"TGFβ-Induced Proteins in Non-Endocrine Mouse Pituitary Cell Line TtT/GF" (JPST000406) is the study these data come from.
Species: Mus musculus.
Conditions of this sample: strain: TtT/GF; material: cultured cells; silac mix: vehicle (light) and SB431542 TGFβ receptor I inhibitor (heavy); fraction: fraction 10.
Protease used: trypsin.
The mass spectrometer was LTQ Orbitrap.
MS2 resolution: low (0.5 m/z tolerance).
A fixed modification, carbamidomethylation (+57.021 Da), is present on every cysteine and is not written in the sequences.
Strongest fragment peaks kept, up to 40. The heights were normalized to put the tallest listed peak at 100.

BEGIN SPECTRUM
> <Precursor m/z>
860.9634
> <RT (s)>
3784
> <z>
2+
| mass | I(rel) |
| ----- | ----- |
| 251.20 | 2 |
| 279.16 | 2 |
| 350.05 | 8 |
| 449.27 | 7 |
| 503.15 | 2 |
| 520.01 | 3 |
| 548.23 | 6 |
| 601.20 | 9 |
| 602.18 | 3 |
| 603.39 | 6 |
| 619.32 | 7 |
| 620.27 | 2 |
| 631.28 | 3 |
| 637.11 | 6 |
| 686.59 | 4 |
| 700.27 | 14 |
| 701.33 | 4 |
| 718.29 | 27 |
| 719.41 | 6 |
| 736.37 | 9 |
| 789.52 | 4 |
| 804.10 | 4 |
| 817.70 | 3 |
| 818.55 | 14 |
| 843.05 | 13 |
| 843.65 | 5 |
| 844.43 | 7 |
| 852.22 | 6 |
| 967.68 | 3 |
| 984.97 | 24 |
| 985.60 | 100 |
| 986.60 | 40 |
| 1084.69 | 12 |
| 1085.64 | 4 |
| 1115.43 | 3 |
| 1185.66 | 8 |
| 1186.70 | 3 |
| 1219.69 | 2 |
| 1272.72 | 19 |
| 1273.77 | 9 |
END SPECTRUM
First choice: DYAVSTVPVADSLHLK[+6.0201] (prob. 99%)
Modified residues: a heavy SILAC label on K16 | Intensity explained: 71% | Cleavages seen: 8 of 15 | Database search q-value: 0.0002 | Order taken from the database: D1-Y2, P8-V9, A10-D11, S12-K16
Labelled peaks: 251.20 -> a2, 279.16 -> b2, 350.05 -> b3, 449.27 -> b4, 603.39 -> y5, 619.32 -> b6-H2O, 686.59 -> y13++, 700.27 -> y6-H2O, 718.29 -> b7-H2O, 719.41 -> b7-H2O isotope, 736.37 -> b7, 789.52 -> y7, 967.68 -> y9-H2O, 985.60 -> y9, 986.60 -> y9 isotope, 1084.69 -> y10, 1085.64 -> y10 isotope, 1185.66 -> y11, 1186.70 -> y11 isotope, 1272.72 -> y12, 1273.77 -> y12 isotope